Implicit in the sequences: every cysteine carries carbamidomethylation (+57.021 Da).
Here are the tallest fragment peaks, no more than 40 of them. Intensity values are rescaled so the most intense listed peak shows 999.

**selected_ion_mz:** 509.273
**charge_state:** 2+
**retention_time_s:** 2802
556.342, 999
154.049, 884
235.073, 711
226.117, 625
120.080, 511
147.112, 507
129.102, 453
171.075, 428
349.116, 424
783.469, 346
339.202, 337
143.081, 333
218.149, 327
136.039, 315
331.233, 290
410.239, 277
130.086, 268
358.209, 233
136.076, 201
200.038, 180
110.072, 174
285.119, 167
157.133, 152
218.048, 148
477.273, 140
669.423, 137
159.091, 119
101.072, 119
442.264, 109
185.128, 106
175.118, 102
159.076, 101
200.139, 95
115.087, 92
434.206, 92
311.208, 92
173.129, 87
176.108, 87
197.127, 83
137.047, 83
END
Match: SM(ox)NLPQLAK
Confidence in the match: 99%
PTMs: oxidation on M2
Formula: C43H76N12O14S
Share of listed intensity explained: 56%
Backbone bonds with an ion: 6 of 8
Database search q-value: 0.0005
Precursor neutral mass: 1016.531 Da
Order not fixed by the main ion series: S1-M2, P5-Q6
Peak assignments: y1 (147.112), y2 (218.149), y3 (331.233), y5 (556.342), y6 (669.423), y7 (783.469), b2 (235.073), b3 (349.116), y1-18 (129.102), y1-17 (130.086), y2-18 (200.139), y4-17 (442.264), b2-64 (171.075), b3-64 (285.119), precursor-64^2 (477.273), internal LPQ (339.202), internal PQLA (410.239), imm. Q (101.072)

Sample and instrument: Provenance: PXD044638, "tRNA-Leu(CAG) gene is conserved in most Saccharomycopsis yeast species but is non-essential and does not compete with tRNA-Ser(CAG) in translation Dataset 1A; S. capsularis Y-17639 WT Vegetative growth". Species of origin: Saccharomycopsis capsularis. Sample conditions: strain: NRRL Y-17639; genotype: wild type; material: cells; medium: YPD agar; time: vegetative growth, 3 days. Digestion: trypsin. MS/MS on Q Exactive, fragmentation by HCD.